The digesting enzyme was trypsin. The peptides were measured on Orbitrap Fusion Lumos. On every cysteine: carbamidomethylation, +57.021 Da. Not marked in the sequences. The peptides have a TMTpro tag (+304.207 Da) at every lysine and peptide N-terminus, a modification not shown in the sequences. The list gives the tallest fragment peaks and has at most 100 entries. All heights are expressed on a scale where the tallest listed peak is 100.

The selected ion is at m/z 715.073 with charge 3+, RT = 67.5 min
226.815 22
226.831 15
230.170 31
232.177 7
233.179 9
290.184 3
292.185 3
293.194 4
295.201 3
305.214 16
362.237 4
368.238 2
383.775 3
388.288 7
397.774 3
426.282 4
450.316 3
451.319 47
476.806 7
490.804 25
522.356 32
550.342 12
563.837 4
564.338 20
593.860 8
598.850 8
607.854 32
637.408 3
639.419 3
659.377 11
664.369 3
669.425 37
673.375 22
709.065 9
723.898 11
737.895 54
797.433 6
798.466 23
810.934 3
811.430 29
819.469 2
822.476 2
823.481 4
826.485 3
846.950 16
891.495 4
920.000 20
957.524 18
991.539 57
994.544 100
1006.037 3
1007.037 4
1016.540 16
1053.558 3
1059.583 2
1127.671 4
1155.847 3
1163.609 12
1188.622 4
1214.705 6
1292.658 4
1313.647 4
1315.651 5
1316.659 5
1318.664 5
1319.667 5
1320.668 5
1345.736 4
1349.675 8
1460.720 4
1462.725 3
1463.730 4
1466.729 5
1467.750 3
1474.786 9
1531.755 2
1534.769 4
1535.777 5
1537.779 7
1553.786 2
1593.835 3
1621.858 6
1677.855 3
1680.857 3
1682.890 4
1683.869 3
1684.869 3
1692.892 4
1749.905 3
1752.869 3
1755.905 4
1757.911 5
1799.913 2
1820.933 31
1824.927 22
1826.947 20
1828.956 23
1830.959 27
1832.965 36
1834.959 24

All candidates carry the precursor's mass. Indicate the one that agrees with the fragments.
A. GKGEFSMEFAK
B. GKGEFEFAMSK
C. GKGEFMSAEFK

Choice A (GKGEFSMEFAK).

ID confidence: firm
Ions assigned:
b8^2: 737.895
y1: 451.319
y3: 669.425
y2: 522.356
b6^2: 607.854
b9^2: 811.430
b4^2: 490.804
y4: 798.466
b7^2: 673.375
b5^2: 564.338
y6: 1016.540
intact tag: 305.214
b10^2: 846.950
y7: 1163.609
b8: 1474.786
prec-H2O^3: 709.065
b6-H2O^2: 598.850
y9: 1349.675
b6: 1214.705
b9: 1621.858
b1: 362.237
b7: 1345.736
y10^2: 891.495
y8: 1292.658
b5: 1127.671
b10: 1692.892
b3^2: 426.282
b7-H2O^2: 664.369
b2^2: 397.774